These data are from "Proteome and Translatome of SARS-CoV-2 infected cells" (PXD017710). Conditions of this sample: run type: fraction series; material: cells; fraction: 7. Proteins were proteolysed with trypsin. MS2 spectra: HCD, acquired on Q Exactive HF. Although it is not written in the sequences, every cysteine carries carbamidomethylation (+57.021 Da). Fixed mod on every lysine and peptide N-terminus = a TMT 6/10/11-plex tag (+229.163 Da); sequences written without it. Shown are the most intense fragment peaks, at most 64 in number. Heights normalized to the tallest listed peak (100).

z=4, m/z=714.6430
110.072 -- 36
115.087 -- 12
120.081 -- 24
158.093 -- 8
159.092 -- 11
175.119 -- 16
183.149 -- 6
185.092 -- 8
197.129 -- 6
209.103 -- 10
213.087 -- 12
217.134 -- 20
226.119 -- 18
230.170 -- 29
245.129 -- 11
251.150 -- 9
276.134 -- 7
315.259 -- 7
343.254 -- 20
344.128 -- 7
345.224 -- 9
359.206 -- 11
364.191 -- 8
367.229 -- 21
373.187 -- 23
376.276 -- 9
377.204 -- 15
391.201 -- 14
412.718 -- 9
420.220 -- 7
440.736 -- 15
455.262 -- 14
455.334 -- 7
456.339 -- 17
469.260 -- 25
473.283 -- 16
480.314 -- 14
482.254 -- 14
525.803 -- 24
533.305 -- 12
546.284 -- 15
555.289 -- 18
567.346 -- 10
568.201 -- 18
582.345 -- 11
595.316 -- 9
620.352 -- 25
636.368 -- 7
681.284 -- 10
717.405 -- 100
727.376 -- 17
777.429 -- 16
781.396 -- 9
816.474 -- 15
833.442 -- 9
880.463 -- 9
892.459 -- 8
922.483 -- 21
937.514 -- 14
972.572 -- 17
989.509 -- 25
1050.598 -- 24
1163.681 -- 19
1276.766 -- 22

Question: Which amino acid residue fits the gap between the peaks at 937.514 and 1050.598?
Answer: They sit 113.084 apart, and that matches leucine or isoleucine (L/I) (residue mass 113.084).

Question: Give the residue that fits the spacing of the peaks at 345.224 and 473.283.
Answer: Difference 128.059, in line with glutamine (Q) (residue mass 128.059).

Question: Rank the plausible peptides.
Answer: HISCPLLILHAEDDPVVPFQLGR
Confidence: 0.99
Not ruled out: -

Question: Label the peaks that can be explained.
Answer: y1 = 175.119; y3 = 345.224; y4 = 473.283; y5 = 620.352; y6 = 717.405; y6(2+) = 359.206; y7 = 816.474; b1 = 367.229; b2 = 480.314; b3 = 567.346; b4 = 727.376; b4(2+) = 364.191; b5(2+) = 412.718; b6 = 937.514; b6(2+) = 469.260; b7 = 1050.598; b7(2+) = 525.803; b8 = 1163.681; b8(2+) = 582.345; b9 = 1276.766; b14(2+) = 922.483; y1-17 = 158.093; y14-18(2+) = 781.396; internal-DP-28 = 185.092; internal-PV = 197.129; internal-HA = 209.103; internal-DP = 213.087; internal-PF-28 = 217.134; internal-PF = 245.129; internal-LH = 251.150; internal-FQ = 276.134; internal-PFQ = 373.187; imm(H) = 110.072; imm(F) = 120.081; intact tag = 230.170
Apparently also in the isolation window: GHNGWVTQIATTPQFPDMILSASR, 4+, precursor 714.87. Ions: y4 = 420.220; y5 = 533.305; b4 = 595.316; y7 = 777.429; b6 = 880.463; y8 = 892.459; y9 = 989.509